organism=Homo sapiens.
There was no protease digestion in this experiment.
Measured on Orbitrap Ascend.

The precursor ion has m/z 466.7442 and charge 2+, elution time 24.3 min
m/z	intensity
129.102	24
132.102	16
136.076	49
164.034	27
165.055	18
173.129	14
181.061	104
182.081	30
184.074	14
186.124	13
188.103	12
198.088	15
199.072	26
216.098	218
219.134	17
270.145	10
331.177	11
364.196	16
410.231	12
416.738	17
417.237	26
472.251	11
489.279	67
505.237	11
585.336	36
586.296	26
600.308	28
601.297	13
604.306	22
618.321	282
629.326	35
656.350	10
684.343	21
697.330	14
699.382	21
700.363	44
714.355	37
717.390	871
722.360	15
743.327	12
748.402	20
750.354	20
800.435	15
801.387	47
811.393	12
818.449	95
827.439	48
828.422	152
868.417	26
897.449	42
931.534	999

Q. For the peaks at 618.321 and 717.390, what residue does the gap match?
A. The residue mass of valine (V) is 99.068, which matches the gap of 99.069.

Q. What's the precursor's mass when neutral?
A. The expression (m/z − 1.00728) × 2 evaluates to 931.474 Da.

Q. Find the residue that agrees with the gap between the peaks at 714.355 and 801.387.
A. Observed 87.032, residue mass 87.032, matched to serine (S).

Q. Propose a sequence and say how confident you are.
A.
1. SQVERNSL | secure, 99%

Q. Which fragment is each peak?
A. y(1) 132.102; a(2) 188.103; b(2)-H2O 198.088; b(2)-NH3 199.072; b(2) 216.098; y(2) 219.134; y(4)-NH3 472.251; y(4) 489.279; b(5) 600.308; y(5)-NH3 601.297; y(5) 618.321; b(6)-NH3 697.330; y(6)-H2O 699.382; y(6)-NH3 700.363; b(6) 714.355; y(6) 717.390; b(7) 801.387; y(7)-H2O 827.439; y(7)-NH3 828.422